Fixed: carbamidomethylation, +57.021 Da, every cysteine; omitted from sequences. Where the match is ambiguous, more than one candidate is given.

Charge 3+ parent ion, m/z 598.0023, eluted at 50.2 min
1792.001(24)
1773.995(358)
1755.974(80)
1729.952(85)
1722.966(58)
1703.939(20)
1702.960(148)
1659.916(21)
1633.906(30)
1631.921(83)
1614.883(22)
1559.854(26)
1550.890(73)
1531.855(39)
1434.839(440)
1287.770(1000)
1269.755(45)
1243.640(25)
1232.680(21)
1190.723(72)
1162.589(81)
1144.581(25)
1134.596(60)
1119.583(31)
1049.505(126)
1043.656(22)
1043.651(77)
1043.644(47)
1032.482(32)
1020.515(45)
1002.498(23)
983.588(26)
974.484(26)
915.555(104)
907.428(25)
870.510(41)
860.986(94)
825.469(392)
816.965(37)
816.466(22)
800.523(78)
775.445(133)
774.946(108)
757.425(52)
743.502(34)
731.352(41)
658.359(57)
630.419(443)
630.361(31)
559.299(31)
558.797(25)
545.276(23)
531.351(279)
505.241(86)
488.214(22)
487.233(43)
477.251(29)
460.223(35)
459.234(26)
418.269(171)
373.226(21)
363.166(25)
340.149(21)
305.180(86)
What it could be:
  AATNFPFKDGIVLITGK, 99%
Chemical formula: C84H134N20O23; Calculated monoisotopic mass: 1790.9931 Da; Error: -4.5 ppm; Bond coverage: 14 of 16; Neutral mass: 1790.985 Da
Assigned peaks: 305.180 -> y3; 418.269 -> y4; 531.351 -> y5; 630.419 -> y6; 743.502 -> y7; 800.523 -> y8; 915.555 -> y9; 1043.644 -> y10; 1190.723 -> y11; 1287.770 -> y12; 1434.839 -> y13; 774.946 -> y14²⁺; 825.469 -> y15²⁺; 860.986 -> y16²⁺; 505.241 -> b5; 1049.505 -> b10; 1162.589 -> b11; 1269.755 -> y12-H2O; 1531.855 -> y14-NH3; 1631.921 -> y15-H2O; 816.466 -> y15-H2O²⁺; 816.965 -> y15-NH3²⁺; 1702.960 -> y16-H2O; 1703.939 -> y16-NH3; 487.233 -> b5-H2O; 488.214 -> b5-NH3; 731.352 -> b7-H2O; 974.484 -> b9-H2O; 1032.482 -> b10-NH3; 1144.581 -> b11-H2O; 1243.640 -> b12-H2O; 1134.596 -> a11; 1792.001 -> p; 363.166 -> internal-TNF; 373.226 -> internal-PFK; 460.223 -> internal-TNFP; 545.276 -> internal-PFKDG; 658.359 -> internal-PFKDGI; 775.445 -> y14²⁺ isotope

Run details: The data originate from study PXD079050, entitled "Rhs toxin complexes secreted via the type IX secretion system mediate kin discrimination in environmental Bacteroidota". Sample from Chryseobacterium nematophagum. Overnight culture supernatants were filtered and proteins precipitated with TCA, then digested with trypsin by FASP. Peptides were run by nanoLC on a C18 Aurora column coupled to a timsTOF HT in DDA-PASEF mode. Experimental condition: material: culture supernatant (secreted proteins); genotype: wild type; time: overnight culture; extract: TCA precipitation. The digestion used trypsin. Acquired on timsTOF HT.